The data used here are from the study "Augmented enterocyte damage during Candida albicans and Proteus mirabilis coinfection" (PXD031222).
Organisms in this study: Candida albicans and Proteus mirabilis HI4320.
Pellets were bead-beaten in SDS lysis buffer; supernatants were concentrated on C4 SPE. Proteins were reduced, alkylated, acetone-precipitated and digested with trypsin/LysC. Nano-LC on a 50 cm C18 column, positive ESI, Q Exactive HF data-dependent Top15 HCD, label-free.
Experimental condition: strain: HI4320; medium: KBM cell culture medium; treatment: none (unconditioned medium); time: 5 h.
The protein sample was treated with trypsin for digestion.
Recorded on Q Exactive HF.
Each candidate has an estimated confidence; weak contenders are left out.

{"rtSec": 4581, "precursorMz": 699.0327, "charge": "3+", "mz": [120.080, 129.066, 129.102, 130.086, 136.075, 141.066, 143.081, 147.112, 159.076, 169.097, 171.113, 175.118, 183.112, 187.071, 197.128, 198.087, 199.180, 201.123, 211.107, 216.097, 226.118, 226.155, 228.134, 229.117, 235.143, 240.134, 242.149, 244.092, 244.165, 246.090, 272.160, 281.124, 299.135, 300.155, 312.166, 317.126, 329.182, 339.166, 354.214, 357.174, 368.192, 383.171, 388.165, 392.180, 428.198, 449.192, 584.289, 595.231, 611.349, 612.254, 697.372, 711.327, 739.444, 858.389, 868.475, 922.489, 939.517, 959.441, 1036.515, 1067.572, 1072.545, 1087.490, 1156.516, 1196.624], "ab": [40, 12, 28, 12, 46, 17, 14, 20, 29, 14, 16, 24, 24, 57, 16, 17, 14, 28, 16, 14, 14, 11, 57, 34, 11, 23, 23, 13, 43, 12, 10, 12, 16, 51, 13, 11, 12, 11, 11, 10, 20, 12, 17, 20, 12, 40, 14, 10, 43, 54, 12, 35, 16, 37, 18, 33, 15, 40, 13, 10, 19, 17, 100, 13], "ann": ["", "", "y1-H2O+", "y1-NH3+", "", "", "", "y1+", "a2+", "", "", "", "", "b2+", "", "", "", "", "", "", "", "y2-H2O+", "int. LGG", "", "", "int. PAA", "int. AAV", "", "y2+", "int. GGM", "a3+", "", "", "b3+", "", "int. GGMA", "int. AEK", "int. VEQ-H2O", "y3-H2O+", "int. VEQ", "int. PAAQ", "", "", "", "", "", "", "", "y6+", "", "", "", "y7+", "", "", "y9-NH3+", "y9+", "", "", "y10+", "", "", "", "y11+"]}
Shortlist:
1) GEILGGMAAVEQAEKPAAQPK - high
Mods: none; Matched intensity: 39%; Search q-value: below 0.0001; Protein's organism: Proteus mirabilis; Order taken from the database: G1-E2, L4-V10, A13-E14, P16-Q19